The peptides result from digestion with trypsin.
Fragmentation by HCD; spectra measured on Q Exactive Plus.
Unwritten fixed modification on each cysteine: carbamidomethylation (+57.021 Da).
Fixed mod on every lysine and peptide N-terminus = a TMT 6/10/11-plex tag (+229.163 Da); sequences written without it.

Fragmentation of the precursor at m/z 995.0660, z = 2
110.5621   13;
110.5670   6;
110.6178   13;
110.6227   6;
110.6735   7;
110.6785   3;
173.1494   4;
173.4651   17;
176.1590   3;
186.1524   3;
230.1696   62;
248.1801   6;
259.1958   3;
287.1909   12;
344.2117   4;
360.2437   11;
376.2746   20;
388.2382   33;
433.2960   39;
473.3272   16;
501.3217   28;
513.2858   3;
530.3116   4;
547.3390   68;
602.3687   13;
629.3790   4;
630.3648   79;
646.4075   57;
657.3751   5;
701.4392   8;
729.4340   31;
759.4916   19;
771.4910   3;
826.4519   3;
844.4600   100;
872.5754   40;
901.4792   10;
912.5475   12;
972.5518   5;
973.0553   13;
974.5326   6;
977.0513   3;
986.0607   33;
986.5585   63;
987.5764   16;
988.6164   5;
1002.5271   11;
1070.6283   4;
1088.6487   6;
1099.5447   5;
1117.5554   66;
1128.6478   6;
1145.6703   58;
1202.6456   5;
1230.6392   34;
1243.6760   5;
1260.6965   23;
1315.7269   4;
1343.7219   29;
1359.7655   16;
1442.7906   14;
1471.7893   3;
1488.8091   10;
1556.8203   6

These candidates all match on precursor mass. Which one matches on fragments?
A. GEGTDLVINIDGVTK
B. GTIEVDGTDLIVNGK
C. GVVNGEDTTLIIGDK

B

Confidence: near certain
Annotation: 376.2746: y1+, 433.2960: y2+, 547.3390: y3+, 646.4075: y4+, 759.4916: y5+, 872.5754: y6+, 1088.6487: y8+, 1145.6703: y9+, 1260.6965: y10+, 1359.7655: y11+, 1488.8091: y12+, 287.1909: b1+, 388.2382: b2+, 501.3217: b3+, 630.3648: b4+, 729.4340: b5+, 844.4600: b6+, 901.4792: b7+, 1002.5271: b8+, 1117.5554: b9+, 1230.6392: b10+, 1343.7219: b11+, 1442.7906: b12+, 1556.8203: b13+, 530.3116: y3-NH3+, 629.3790: y4-NH3+, 1070.6283: y8-H2O+, 1128.6478: y9-NH3+, 1243.6760: y10-NH3+, 1471.7893: y12-NH3+, 826.4519: b6-H2O+, 1099.5447: b9-H2O+, 259.1958: a1+, 360.2437: a2+, 473.3272: a3+, 602.3687: a4+, 701.4392: a5+, 974.5326: a8+, 1202.6456: a10+, 1315.7269: a11+, 986.0607: precursor-H2O++, 986.5585: precursor-NH3++, 230.1696: cleaved tag